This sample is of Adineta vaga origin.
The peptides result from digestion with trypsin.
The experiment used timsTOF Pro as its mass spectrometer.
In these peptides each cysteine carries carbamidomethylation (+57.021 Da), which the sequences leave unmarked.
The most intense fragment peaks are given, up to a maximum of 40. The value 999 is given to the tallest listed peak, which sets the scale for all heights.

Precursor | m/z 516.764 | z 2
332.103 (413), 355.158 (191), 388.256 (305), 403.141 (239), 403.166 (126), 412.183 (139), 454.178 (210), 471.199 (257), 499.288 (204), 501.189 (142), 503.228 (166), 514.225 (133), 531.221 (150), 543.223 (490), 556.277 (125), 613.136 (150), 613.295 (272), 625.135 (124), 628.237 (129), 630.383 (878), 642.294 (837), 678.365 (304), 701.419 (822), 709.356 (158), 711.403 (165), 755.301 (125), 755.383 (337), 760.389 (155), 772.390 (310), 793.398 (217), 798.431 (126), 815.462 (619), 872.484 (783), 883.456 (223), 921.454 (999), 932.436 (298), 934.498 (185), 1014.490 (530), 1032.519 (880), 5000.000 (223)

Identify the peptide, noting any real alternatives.
CGNAIEAGIK
Probability correct: 0.99

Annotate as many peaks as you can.
* 332.10 = b3
* 388.26 = y4
* 403.14 = b4
* 499.29 = y5-H2O
* 628.24 = b6-NH3
* 630.38 = y6
* 701.42 = y7
* 798.43 = y8-NH3
* 815.46 = y8
* 872.48 = y9
* 1032.52 = precursor

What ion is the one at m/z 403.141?
The ion at m/z 403.141 is b4, corresponding to the first 4 residues (CGNA), charge 1+.

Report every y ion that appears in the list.
y4, y6, y7, y8 and y9.

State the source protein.
LIM zinc-binding domain-containing protein (EDS130_LOCUS1227, A0A813N1L4, Adineta ricciae), residues 72 to 81; number of other genes with the same peptide: 1.

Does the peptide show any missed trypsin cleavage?
It has none.